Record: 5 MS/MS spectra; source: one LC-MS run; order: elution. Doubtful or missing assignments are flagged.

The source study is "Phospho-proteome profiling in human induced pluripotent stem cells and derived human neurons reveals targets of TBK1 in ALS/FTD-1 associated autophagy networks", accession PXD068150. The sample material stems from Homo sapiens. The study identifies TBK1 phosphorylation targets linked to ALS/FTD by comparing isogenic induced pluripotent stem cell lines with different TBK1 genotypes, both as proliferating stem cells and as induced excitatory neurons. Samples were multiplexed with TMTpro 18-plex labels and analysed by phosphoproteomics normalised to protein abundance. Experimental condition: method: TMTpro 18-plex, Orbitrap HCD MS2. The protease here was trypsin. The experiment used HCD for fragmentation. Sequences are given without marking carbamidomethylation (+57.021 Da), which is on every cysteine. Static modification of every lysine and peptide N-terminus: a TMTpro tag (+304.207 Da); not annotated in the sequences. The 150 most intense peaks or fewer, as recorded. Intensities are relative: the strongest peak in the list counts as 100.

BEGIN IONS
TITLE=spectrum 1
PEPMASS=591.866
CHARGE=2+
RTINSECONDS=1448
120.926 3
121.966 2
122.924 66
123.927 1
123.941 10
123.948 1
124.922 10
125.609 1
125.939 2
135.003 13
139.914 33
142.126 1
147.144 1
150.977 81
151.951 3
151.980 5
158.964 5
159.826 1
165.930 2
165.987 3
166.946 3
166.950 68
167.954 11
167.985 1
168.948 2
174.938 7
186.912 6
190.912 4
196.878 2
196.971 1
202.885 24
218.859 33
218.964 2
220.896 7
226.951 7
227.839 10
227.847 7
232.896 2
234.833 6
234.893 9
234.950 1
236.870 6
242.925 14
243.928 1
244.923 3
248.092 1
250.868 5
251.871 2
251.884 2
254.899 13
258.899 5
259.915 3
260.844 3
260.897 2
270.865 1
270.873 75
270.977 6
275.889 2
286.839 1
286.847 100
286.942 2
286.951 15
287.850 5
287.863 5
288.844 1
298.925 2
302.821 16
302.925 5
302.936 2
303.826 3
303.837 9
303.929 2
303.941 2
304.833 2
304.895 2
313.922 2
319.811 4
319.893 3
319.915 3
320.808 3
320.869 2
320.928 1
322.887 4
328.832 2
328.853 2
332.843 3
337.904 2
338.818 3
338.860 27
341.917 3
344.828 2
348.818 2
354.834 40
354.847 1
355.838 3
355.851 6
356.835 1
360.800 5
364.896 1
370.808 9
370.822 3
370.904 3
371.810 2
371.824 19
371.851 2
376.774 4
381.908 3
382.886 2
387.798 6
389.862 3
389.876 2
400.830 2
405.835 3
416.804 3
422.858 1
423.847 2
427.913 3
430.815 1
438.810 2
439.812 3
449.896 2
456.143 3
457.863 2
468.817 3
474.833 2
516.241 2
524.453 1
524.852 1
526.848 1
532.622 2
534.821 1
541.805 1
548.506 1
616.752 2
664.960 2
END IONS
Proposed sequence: not identified

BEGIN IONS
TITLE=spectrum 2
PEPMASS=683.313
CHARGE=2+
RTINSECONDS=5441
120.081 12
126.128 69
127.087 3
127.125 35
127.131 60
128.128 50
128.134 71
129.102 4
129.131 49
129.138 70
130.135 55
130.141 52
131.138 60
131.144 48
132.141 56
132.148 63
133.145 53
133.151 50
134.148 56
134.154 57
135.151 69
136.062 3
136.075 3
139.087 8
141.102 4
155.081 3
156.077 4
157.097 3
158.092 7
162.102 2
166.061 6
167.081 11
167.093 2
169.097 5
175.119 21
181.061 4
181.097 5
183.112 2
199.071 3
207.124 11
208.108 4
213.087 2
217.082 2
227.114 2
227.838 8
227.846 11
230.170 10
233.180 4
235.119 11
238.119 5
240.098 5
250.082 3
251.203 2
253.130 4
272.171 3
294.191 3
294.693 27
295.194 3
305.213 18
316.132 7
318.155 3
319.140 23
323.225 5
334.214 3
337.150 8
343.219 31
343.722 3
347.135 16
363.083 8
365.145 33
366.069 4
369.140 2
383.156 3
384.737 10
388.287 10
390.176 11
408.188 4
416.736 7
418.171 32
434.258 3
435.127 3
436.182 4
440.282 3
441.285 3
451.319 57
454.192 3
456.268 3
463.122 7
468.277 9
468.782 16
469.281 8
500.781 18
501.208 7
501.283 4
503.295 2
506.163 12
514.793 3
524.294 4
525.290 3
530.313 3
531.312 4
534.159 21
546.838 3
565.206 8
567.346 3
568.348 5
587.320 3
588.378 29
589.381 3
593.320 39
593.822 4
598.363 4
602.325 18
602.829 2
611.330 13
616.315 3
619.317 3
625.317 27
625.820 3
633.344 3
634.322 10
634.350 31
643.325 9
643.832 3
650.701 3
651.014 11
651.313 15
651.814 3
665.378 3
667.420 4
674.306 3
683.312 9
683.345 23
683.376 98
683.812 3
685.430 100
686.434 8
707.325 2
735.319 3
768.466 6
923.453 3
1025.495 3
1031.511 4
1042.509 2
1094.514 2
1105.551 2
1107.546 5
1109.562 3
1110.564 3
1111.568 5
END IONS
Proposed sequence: unassigned

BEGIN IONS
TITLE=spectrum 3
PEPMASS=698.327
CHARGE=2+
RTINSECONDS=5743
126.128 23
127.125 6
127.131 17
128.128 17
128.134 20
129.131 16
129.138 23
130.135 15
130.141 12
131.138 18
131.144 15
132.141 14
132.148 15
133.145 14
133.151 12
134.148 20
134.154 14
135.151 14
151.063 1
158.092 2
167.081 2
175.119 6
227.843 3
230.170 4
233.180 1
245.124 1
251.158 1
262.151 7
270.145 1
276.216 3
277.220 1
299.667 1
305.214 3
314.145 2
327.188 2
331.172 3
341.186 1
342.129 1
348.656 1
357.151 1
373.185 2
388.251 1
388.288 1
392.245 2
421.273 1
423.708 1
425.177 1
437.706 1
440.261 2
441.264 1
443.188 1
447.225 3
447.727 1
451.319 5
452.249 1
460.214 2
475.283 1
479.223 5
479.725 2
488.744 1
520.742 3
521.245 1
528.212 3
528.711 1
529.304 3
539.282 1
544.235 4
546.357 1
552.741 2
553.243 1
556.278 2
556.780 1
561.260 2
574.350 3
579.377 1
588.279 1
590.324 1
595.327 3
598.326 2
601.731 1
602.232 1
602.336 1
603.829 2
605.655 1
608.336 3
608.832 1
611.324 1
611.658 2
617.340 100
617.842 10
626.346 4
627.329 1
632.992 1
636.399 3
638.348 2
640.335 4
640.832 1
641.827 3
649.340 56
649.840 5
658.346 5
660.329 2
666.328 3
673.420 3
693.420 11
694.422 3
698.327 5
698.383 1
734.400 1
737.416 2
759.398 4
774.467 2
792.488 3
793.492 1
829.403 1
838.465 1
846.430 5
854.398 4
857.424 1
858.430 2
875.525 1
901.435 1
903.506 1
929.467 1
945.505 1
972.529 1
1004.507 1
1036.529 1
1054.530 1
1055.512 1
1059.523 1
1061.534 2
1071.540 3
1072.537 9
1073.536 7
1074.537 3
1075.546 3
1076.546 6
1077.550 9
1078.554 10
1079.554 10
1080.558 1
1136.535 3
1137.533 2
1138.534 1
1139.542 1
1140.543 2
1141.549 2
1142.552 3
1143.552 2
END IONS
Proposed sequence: M(+15.99)SVVTES(+79.97)SR, probability 90%
Identified fragments:
649.34  parent-H3PO4²⁺
126.13  reporter ion
129.14  reporter ion
134.15  reporter ion
128.13  reporter ion
131.14  reporter ion
127.13  reporter ion
128.13  reporter ion
129.13  reporter ion
132.15  reporter ion
130.14  reporter ion
131.14  reporter ion
133.15  reporter ion
134.15  reporter ion
135.15  reporter ion
132.14  reporter ion
133.15  reporter ion
130.14  reporter ion
262.15  y2
175.12  y1
127.13  reporter ion
649.84  parent-H3PO4²⁺+i
846.43  y8-H3PO4
698.33  parent²⁺
759.40  y7-H3PO4
673.42  b4-CH4SO
305.21  intact tag
666.33  parent-CH4SO²⁺
331.17  y3-H3PO4
574.35  b3-CH4SO
561.26  y5-H3PO4
158.09  y1-NH3
460.21  y4-H3PO4
774.47  b5-CH4SO
638.35  b3
737.42  b4
660.33  y6-H3PO4
1036.53  b7-H3PO4
475.28  b2-CH4SO
539.28  b2
245.12  y2-NH3
838.47  b5
452.25  b1
903.51  b6-CH4SO

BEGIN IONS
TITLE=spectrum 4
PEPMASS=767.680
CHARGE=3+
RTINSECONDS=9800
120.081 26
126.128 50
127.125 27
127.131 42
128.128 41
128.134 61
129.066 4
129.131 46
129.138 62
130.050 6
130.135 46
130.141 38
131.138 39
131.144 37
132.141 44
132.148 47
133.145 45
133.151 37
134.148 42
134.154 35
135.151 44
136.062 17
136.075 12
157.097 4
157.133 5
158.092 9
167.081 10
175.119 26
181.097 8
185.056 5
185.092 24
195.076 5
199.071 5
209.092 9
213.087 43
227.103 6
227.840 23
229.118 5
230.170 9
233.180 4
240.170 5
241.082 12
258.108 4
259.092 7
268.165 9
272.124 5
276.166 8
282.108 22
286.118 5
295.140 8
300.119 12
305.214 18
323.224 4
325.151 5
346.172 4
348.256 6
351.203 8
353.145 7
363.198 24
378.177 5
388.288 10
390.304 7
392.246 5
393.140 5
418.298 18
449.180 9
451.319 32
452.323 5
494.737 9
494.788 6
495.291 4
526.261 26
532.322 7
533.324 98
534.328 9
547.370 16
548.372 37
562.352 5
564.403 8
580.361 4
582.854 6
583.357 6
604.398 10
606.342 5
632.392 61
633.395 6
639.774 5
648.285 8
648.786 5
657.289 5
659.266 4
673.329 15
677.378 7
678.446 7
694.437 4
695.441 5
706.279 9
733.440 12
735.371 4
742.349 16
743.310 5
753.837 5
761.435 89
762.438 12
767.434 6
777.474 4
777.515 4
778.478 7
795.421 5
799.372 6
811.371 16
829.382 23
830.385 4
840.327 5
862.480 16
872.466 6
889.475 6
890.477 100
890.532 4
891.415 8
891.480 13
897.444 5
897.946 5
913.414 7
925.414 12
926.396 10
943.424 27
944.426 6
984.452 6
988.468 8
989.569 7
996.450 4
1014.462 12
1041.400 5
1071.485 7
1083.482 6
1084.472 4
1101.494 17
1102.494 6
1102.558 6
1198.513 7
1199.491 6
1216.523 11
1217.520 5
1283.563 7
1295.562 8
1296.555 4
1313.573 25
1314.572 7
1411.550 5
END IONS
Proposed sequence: LDVEEPDSANSS(+79.97)FYSTR, probability 98%
Identified fragments:
890.48  b5
533.32  b2
761.44  b4
129.14  reporter ion
128.13  reporter ion
632.39  b3
126.13  reporter ion
132.15  reporter ion
130.14  reporter ion
129.13  reporter ion
133.15  reporter ion
135.15  reporter ion
132.14  reporter ion
213.09  internal PD
134.15  reporter ion
127.13  reporter ion
128.13  reporter ion
131.14  reporter ion
130.14  reporter ion
131.14  reporter ion
133.15  reporter ion
134.15  reporter ion
127.13  reporter ion
943.42  y8-H3PO4
175.12  y1
120.08  Imm-F
526.26  y4
1313.57  y12-H3PO4
363.20  y3
185.09  internal PD-CO
829.38  y7-H3PO4
282.11  internal PDS-H2O
418.30  b1
305.21  intact tag
1101.49  y10-H3PO4
862.48  a5
742.35  y6-H3PO4
673.33  y5
891.48  b5+i
733.44  a4
136.08  Imm-Y
762.44  b4+i
1014.46  y9-H3PO4
241.08  internal EE-H2O
300.12  internal PDS
1216.52  y11-H3PO4
604.40  a3
534.33  b2+i
209.09  internal EP-H2O
158.09  y1-NH3
706.28  y12²⁺
276.17  y2
259.09  internal EE
1314.57  y12-H3PO4+i
390.30  a1
872.47  b5-H2O
633.40  b3+i
944.43  y8-H3PO4+i
1102.56  b7
227.10  internal EP
1102.49  y10-H3PO4+i
1217.52  y11-H3PO4+i
229.12  internal VE
1041.40  y8
840.33  y6
1411.55  y12
657.29  y12-H3PO4²⁺
346.17  y3-NH3
830.39  y7-H3PO4+i

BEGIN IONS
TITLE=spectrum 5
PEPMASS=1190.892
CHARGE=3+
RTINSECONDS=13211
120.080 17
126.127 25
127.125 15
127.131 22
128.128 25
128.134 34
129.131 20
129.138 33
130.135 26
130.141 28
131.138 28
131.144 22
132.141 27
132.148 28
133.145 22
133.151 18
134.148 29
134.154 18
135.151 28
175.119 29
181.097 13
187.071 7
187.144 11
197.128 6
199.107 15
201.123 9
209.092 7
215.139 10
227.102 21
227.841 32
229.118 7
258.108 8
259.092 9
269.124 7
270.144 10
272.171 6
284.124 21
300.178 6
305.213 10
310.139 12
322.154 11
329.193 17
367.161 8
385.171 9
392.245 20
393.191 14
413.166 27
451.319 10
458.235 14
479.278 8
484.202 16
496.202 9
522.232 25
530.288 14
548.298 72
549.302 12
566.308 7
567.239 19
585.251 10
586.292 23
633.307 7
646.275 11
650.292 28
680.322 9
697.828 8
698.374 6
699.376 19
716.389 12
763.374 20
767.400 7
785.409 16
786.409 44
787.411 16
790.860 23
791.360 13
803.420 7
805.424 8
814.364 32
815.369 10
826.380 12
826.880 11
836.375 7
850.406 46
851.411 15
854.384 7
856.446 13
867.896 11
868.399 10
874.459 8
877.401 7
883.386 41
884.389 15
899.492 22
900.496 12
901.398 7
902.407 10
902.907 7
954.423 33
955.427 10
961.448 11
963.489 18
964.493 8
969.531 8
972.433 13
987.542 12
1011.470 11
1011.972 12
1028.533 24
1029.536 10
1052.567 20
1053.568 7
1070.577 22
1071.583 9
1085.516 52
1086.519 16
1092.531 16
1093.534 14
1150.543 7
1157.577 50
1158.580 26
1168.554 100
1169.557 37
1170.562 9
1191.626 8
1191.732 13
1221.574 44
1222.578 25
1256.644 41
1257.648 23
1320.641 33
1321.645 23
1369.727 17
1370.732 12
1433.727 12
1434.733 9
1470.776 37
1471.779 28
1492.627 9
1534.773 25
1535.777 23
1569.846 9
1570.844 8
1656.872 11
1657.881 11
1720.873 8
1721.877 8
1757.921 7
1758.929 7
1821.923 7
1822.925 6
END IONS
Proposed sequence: SSS(+79.97)PASALT(+79.97)PEGEATSVTLVEELSLQEAM(+15.99)R, probability 98%
Identified fragments:
1168.55  b9-H3PO4
548.30  b3-H3PO4
1085.52  b8
1157.58  y10-CH4SO
850.41  y7
786.41  y7-CH4SO
1221.57  y10
1256.64  y11-CH4SO
883.39  b6-H2O
1169.56  parent-CH4SO³⁺
1470.78  y13-CH4SO
128.13  reporter ion
1320.64  y11
129.14  reporter ion
954.42  b7-H2O
814.36  b5
175.12  y1
134.15  reporter ion
1471.78  y13-CH4SO+i
135.15  reporter ion
131.14  reporter ion
650.29  y5
130.14  reporter ion
132.15  reporter ion
132.14  reporter ion
413.17  internal PEGE
130.14  reporter ion
1158.58  y10-CH4SO+i
1534.77  y13
126.13  reporter ion
128.13  reporter ion
522.23  y4
1222.58  y10+i
1028.53  y9-CH4SO
586.29  y5-CH4SO
1535.78  y13+i
1321.65  y11+i
1257.65  y11-CH4SO+i
133.15  reporter ion
131.14  reporter ion
127.13  reporter ion
899.49  y8-CH4SO
227.10  internal PE
284.12  internal PEG
763.37  y6
392.25  b1
129.13  reporter ion
699.38  y6-CH4SO
133.15  reporter ion
963.49  y8
134.15  reporter ion
1369.73  y12-CH4SO
329.19  y3-CH4SO
1092.53  y9
1086.52  b8+i
484.20  internal PEGEA
787.41  y7-CH4SO+i
884.39  b6-H2O+i
199.11  internal PE-CO
127.13  reporter ion
851.41  y7+i
1093.53  y9+i
458.24  y4-CH4SO
393.19  y3
972.43  b7
1370.73  y12-CH4SO+i
987.54  b8-H3PO4
716.39  b5-H3PO4
549.30  b3-H3PO4+i
1433.73  y12
900.50  y8-CH4SO+i
187.14  internal TL-CO
1656.87  y15-CH4SO
1657.88  y15-CH4SO+i
646.28  b3
322.15  y2
955.43  b7-H2O+i
305.21  intact tag
815.37  b5+i
585.25  internal PEGEAT
1029.54  y9-CH4SO+i
215.14  internal TL
201.12  internal VT
1569.85  y14-CH4SO
1434.73  y12+i
1492.63  b11
259.09  internal EE
479.28  b2
874.46  b7-H3PO4
1720.87  y15
964.49  y8+i
258.11  internal QE
1721.88  y15+i
1570.84  y14-CH4SO+i
1758.93  y16-CH4SO+i
901.40  b6
229.12  internal VE
187.07  internal EG
1757.92  y16-CH4SO
803.42  b6-H3PO4
209.09  internal PE-H2O
1821.92  y16
197.13  internal TL-H2O
1822.93  y16+i